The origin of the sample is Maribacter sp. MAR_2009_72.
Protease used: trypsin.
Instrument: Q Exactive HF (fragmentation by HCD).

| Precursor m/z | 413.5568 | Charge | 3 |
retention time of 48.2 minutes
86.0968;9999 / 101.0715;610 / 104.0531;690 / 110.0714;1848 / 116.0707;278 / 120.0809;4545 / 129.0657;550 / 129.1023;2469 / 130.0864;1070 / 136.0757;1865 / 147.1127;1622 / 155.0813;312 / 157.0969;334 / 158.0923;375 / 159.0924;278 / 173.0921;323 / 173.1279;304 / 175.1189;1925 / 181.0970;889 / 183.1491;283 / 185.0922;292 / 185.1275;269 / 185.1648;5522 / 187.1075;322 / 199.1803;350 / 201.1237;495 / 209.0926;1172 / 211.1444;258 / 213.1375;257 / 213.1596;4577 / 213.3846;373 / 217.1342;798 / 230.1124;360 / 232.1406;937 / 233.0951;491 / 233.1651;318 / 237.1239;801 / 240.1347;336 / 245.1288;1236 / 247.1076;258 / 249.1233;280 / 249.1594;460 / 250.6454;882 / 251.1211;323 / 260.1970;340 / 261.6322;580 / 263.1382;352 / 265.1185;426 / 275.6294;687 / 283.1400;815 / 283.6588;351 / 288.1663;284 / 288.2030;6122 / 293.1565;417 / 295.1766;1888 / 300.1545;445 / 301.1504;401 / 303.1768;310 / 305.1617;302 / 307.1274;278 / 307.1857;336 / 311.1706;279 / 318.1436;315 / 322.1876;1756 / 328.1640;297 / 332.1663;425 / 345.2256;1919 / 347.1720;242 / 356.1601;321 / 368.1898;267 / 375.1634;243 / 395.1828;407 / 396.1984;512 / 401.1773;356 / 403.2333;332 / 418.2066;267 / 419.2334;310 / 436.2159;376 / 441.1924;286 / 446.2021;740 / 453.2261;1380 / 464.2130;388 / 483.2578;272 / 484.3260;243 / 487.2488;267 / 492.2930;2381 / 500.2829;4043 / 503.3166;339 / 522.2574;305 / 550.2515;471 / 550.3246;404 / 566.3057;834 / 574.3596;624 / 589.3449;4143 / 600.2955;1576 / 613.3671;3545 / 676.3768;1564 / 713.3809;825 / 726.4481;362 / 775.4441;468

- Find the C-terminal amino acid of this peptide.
  R, that is, arginine.

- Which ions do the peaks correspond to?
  [(175.1189, "y1"), (232.1406, "y2"), (345.2256, "y3"), (492.2930, "y4"), (589.3449, "y5"), (295.1766, "y5++"), (676.3768, "y6"), (775.4441, "y7"), (129.0657, "b2"), (301.1504, "b4"), (464.2130, "b5"), (158.0923, "y1-NH3"), (283.1400, "b4-H2O"), (446.2021, "b5-H2O"), (101.0715, "a2"), (436.2159, "a5"), (230.1124, "internal GAT"), (86.0968, "immonium L/I"), (120.0809, "immonium F"), (136.0757, "immonium Y")]

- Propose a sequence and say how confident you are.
  1. AGATYVSPFIGR - 99%

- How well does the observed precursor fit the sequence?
  Theory gives m/z 413.5558; the error is then +2.5 ppm.

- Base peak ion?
  The ion immonium L/I accounts for m/z 86.0968: the immonium ion of leucine or isoleucine.